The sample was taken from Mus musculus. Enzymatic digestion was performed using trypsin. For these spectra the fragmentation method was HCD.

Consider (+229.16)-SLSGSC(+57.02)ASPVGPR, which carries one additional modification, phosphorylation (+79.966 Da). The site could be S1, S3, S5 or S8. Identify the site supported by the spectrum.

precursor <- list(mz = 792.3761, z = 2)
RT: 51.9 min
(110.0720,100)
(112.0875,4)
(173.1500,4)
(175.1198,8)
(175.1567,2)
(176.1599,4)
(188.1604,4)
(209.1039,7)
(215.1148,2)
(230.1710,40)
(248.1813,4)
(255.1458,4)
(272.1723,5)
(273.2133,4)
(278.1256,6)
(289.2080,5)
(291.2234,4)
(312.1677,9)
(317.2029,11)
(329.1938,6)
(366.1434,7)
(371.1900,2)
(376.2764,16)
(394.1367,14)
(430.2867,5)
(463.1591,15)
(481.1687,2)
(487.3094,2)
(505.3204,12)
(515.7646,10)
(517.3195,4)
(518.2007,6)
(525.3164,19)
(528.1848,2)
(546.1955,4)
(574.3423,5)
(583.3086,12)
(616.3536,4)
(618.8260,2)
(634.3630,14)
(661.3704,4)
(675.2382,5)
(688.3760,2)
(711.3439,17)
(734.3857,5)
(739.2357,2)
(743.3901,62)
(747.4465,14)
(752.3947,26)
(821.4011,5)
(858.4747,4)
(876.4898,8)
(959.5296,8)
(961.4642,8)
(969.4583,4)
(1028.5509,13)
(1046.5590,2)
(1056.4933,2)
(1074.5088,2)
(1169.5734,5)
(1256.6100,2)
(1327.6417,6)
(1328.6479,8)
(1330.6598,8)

Putting the modification on S8 matches b5 at 661.3704 and b6 at 821.4011; putting it on S5 does not. The evidence from b3 at 517.3195, b4 at 574.3423 and b6 at 821.4011 fits S8 and not S3. S8, not S1, is consistent with b1 at 317.2029, b2 at 430.2867 and b6 at 821.4011. Assigned site S8: (+229.16)-SLSGSC(+57.02)AS(+79.97)PVGPR.

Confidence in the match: very strong, 99%
Explained peaks: y1 175.12; y2 272.17; y3 329.19; y5 525.32; b1 317.20; b2 430.29; b3 517.32; b4 574.34; b5 661.37; b6 821.40; y2-NH3 255.15; y3-NH3 312.17; y10-H3PO4 969.46; y11-H3PO4 1056.49; y12-H3PO4 1169.57; b8-H3PO4 961.46; a1 289.21; precursor-H3PO4²⁺ 743.39; imm R-NH3 112.09; intact tag 230.17